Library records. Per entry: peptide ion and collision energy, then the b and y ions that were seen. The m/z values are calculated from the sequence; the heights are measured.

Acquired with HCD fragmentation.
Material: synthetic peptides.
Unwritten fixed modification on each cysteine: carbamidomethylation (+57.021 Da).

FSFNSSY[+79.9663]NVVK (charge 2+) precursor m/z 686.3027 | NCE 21
147.113 <34> = y1
235.108 <24> = b2
246.181 <12> = y2
345.250 <2> = y3
382.176 <6> = b3
459.293 <2> = y4
495.718 <5> = y8++
496.219 <23> = b4
569.252 <100> = y9++
583.251 <10> = b5
612.768 <26> = y10++
670.283 <2> = b6
702.322 <18> = y5
789.354 <39> = y6
876.386 <61> = y7
990.429 <55> = y8
1126.424 <6> = b9
1137.498 <23> = y9
1225.493 <16> = b10

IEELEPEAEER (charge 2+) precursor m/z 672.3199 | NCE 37
175.119 <27> = y1
243.134 <57> = b2
304.162 <15> = y2
365.672 <6> = y6++
372.177 <23> = b3
504.241 <11> = y4
633.284 <7> = y5
730.337 <100> = y6
859.379 <20> = y7
972.463 <16> = y8
1101.506 <22> = y9
1230.548 <10> = y10

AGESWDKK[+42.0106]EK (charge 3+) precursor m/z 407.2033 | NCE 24
129.066 <6> = b2
147.113 <3> = y1
345.195 <1> = y5++
438.235 <5> = y6++
446.261 <2> = y3
481.751 <26> = y7++
546.272 <20> = y8++
574.356 <4> = y4
574.783 <100> = y9++
689.383 <6> = y5
875.462 <2> = y6
962.494 <4> = y7

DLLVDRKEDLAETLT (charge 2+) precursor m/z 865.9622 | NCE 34
120.066 <10> = y1
229.118 <100> = b2
233.150 <12> = y2
342.202 <36> = b3
441.271 <7> = b4
485.272 <10> = b8++
542.785 <17> = b9++
556.298 <5> = b5
699.367 <10> = b12++
712.399 <12> = b6
749.891 <15> = b13++
840.494 <6> = b7
969.536 <22> = b8
1084.563 <41> = b9
1197.647 <17> = b10
1268.684 <17> = b11
1290.654 <6> = y11
1397.727 <13> = b12

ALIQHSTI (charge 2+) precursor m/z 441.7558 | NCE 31
132.102 <49> = y1
185.128 <100> = b2
233.150 <7> = y2
298.213 <7> = b3
349.695 <12> = y6++
376.208 <7> = b7++
457.241 <97> = y4
563.330 <7> = b5
585.299 <33> = y5
650.362 <6> = b6
698.383 <71> = y6
751.410 <8> = b7
811.467 <11> = y7

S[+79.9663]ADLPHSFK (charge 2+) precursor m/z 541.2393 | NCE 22
147.113 <7> = y1
239.043 <16> = b2
294.181 <5> = y2
308.166 <3> = y5++
354.070 <42> = b3
364.708 <10> = y6++
381.213 <21> = y3
422.222 <15> = y7++
457.740 <10> = y8++
467.154 <5> = b4
518.272 <7> = y4
615.325 <100> = y5
701.265 <4> = b6
728.409 <46> = y6
843.436 <19> = y7
935.366 <3> = b8

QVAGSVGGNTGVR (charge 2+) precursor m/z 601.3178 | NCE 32
175.119 <8> = y1
228.134 <24> = b2
274.187 <1> = y2
299.171 <8> = b3
331.209 <4> = y3
356.193 <1> = b4
432.257 <4> = y4
443.225 <3> = b5
546.299 <3> = y5
603.321 <15> = y6
660.342 <99> = y7
759.411 <33> = y8
846.443 <16> = y9
903.464 <42> = y10
974.501 <100> = y11
1073.570 <4> = y12